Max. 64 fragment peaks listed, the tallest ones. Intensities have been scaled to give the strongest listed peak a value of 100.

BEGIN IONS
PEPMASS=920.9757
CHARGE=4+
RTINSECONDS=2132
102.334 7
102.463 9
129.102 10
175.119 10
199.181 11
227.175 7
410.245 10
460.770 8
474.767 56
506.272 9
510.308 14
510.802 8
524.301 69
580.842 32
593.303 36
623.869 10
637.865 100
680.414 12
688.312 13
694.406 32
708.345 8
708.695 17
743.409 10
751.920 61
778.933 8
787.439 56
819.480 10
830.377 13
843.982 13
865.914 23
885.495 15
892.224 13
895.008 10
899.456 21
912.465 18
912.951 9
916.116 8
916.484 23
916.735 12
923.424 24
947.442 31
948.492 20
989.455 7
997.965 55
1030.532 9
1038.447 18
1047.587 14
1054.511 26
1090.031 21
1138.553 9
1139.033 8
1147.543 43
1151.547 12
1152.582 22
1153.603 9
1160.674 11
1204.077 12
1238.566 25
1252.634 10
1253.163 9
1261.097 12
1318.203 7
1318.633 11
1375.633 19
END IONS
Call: LLLERGHEVLNIDALTYAGNIHSLDGSADSPAYR (99%)
Chemical formula: C161H254N46O53
Theoretical neutral mass: 3679.8594 Da
Precursor error: +3.9 ppm
Intensity explained: 76%
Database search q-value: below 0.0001
From protein: dTDP-glucose 4,6-dehydratase (Amuc_0209, B2UMA4)
Species: Akkermansia muciniphila
Observed mass: 3679.874 Da
Peak annotations: y1 (175.12); a2 (199.18); b2 (227.18); b7(2+) (410.25); b8(2+) (474.77); y4 (506.27); b9(2+) (524.30); b10(2+) (580.84); y5 (593.30); b11(2+) (637.87); y13(2+) (688.31); b12(2+) (694.41); b13-17(2+) (743.41); b13(2+) (751.92); b14-17(2+) (778.93); b14(2+) (787.44); b7 (819.48); b15(2+) (843.98); y17(2+) (865.91); b16-18(2+) (885.50); precursor-18(4+) (916.48); precursor-18(4+) iso1 (916.74); y9 (923.42); y18(2+) (947.44); y19-17(2+) (989.46); y19(2+) (997.97); y10 (1038.45); b9 (1047.59); y20(2+) (1054.51); y21(2+) (1090.03); y22-17(2+) (1139.03); y22(2+) (1147.54); y11 (1151.55); b10 (1160.67); y23(2+) (1204.08); y12 (1238.57); y24(2+) (1261.10); y13 (1375.63)

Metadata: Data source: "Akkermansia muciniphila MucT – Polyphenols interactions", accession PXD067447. The sample was obtained from Akkermansia muciniphila ATCC BAA-835. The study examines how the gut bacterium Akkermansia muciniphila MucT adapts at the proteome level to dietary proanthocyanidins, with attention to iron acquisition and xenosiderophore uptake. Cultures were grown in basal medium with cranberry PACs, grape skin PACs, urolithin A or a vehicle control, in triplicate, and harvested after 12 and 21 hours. The sample: strain: MucT (ATCC BAA-835); material: cells; medium: basal medium; treatment: vehicle control; time: 12 h. Enzyme: trypsin. Run on Orbitrap Exploris 480, fragmented with HCD.